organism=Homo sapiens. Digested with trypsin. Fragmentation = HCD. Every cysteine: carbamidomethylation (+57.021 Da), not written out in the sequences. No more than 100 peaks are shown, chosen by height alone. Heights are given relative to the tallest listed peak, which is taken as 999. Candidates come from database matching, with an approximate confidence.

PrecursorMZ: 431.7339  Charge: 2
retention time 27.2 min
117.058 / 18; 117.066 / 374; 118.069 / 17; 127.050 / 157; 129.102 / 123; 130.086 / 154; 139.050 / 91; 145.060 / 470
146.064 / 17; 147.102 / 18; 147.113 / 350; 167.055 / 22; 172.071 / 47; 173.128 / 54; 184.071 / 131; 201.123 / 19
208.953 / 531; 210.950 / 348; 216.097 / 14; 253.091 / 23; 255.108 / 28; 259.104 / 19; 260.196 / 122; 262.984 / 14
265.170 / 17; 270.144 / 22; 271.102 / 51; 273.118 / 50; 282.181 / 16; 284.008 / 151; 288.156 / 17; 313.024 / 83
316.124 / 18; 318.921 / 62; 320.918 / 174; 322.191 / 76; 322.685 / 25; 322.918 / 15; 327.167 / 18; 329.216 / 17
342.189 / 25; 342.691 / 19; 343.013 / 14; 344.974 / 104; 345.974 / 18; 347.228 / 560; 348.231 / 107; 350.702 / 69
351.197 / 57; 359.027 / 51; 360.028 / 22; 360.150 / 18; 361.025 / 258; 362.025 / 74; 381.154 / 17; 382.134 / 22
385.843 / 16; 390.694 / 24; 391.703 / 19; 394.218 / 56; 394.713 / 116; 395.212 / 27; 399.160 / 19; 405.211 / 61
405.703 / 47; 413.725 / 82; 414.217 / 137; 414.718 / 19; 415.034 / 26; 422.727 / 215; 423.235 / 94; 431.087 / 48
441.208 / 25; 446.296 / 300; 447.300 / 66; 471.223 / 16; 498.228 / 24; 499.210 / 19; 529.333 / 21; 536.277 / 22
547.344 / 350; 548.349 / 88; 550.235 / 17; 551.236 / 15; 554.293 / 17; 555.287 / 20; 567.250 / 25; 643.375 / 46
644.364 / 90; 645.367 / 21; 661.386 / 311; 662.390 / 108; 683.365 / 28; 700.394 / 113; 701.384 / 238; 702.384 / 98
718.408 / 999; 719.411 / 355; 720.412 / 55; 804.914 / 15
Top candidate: GSGNTVSIK
Match confidence: 0.99
Also possible: none in contention
Modifications: none
Elemental formula: C35H63N11O14
Calculated mass: 861.4556 Da
Mass error: -2.7 ppm
Backbone bonds with an ion: 7 of 8
Protein's organism: Homo sapiens
Fragment annotation: 147.11 is y1 | 260.20 is y2 | 347.23 is y3 | 446.30 is y4 | 547.34 is y5 | 661.39 is y6 | 718.41 is y7 | 145.06 is b2 | 316.12 is b4 | 129.10 is y1-H2O | 130.09 is y1-NH3 | 329.22 is y3-H2O | 529.33 is y5-H2O | 265.17 is y5-H2O 2+ | 643.38 is y6-H2O | 644.36 is y6-NH3 | 322.19 is y6-H2O 2+ | 322.69 is y6-NH3 2+ | 700.39 is y7-H2O | 701.38 is y7-NH3 | 350.70 is y7-H2O 2+ | 351.20 is y7-NH3 2+ | 394.22 is y8-H2O 2+ | 394.71 is y8-NH3 2+ | 127.05 is b2-H2O | 184.07 is b3-H2O | 399.16 is b5-H2O | 498.23 is b6-H2O | 499.21 is b6-NH3 | 117.07 is a2 | 422.73 is parent-H2O 2+ | 172.07 is int GN | 173.13 is int TV-CO | 201.12 is int TV | 216.10 is int NT | 255.11 is int GNT-H2O | 259.10 is int SGN | 270.14 is int TVS-H2O | 273.12 is int GNT | 288.16 is int TVS | 360.15 is int SGNT | 118.07 is a2 M+1 | 146.06 is b2 M+1 | 348.23 is y3 M+1 | 395.21 is y8-NH3 2+ M+1 | 447.30 is y4 M+1 | 548.35 is y5 M+1 | 645.37 is y6-NH3 M+1 | 662.39 is y6 M+1 | 702.38 is y7-NH3 M+1 | 719.41 is y7 M+1 | 720.41 is y7 M+2